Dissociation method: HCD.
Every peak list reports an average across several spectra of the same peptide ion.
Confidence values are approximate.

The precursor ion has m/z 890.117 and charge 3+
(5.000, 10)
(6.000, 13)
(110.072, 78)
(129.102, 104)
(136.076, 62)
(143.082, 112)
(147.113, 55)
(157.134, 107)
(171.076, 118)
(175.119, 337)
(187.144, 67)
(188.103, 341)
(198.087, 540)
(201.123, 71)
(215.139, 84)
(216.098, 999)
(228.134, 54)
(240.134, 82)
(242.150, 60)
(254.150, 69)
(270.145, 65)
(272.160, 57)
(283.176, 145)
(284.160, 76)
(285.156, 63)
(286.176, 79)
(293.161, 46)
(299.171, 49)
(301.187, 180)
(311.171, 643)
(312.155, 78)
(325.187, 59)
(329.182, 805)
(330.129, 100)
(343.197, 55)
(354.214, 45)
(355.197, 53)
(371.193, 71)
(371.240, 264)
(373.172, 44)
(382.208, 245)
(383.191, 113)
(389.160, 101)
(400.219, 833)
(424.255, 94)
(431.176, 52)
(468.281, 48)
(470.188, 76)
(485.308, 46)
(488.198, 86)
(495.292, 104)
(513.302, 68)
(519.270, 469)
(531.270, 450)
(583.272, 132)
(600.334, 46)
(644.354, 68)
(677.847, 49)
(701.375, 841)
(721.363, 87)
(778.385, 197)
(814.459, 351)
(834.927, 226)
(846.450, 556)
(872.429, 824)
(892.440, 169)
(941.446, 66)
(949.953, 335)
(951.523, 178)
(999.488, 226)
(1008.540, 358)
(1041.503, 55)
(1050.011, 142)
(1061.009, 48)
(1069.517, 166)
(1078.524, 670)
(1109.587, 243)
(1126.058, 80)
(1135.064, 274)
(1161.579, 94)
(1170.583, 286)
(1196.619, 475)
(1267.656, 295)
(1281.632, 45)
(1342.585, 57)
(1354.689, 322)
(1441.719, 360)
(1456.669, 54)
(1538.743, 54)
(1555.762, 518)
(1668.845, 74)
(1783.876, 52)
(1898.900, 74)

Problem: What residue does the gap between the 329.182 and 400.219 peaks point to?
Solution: That is a gap of 71.037, so it matches alanine (A) (residue mass 71.037).

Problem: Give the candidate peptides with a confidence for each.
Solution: NTIALGTVDDINSSASTGHIGIC[+57.0215]PVR
Match confidence: 99%

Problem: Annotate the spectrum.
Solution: 110.072: imm H, 175.119: y1, 187.144: internal TI-CO, 188.103: a2, 198.087: b2-H2O, 201.123: internal TV, 215.139: internal TI, 216.098: b2, 228.134: internal IN, 242.150: internal ALG, 254.150: internal LGT-H2O, 272.160: internal LGT, 286.176: internal TIA, 301.187: a3, 311.171: b3-H2O, 312.155: b3-NH3, 329.182: b3, 330.129: internal VDD, 343.197: internal ALGT, 354.214: y3-NH3, 371.240: y3, 373.172: internal GTVD, 382.208: b4-H2O, 383.191: b4-NH3, 400.219: b4, 431.176: internal TVDD, 485.308: a5, 495.292: b5-H2O, 513.302: b5, 531.270: y4, 644.354: y5, 677.847: y13++, 701.375: y6, 721.363: y14++, 778.385: y15++, 814.459: y7, 834.927: y16++, 892.440: y17++, 941.446: y18-NH3++, 949.953: y18++, 951.523: y8, 999.488: y19++, 1008.540: y9, 1041.503: y20-NH3++, 1050.011: y20++, 1078.524: y21++, 1109.587: y10, 1126.058: y22-H2O++, 1135.064: y22++, 1161.579: y23-H2O++, 1170.583: y23++, 1196.619: y11, 1267.656: y12, 1354.689: y13, 1441.719: y14, 1538.743: y15-NH3, 1555.762: y15, 1668.845: y16, 1783.876: y17, 1898.900: y18